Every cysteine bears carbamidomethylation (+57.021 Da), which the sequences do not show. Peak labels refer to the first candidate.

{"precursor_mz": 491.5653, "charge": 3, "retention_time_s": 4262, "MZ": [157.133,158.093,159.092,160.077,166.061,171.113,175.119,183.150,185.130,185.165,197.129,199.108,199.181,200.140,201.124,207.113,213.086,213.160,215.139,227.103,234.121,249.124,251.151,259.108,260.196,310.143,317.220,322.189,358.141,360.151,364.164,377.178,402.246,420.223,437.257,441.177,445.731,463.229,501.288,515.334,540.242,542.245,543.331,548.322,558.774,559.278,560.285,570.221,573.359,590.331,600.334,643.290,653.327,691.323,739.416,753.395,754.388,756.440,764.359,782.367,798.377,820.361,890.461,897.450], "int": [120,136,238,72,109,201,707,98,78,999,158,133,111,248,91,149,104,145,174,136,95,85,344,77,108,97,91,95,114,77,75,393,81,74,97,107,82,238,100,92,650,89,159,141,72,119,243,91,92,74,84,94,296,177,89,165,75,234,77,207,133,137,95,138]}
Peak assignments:
  175.119 y1+
  377.178 y3+
  540.242 y4+
  653.327 y5+
  782.367 y6+
  251.151 b2+
  463.229 b4+
  560.285 b5+
  691.323 b6+
  820.361 b7+
  158.093 y1-NH3+
  360.151 y3-NH3+
  764.359 y6-H2O+
  310.143 internal-PDP
  358.141 internal-PME
  570.221 internal-PDPME
Top hit: LHPDPMELYSDR
Probability: 0.99
Modified residues: none
Elemental formula: C64H97N17O21S
Precursor error: -1.7 ppm
Share of listed intensity explained: 38%
Backbone bonds with an ion: 8 of 11
Source protein: Piwi-like protein Siwi (Siwi, A8D8P8)
Protein's organism: Bombyx mori

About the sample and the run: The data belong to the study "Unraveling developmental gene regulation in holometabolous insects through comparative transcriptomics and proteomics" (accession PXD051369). The sample was obtained from Bombyx mori. Experimental condition: material: whole animal; time: egg, freshly laid (white); stage: egg. Cleavage enzyme: trypsin. Fragmentation by HCD; spectra measured on Orbitrap Exploris 480.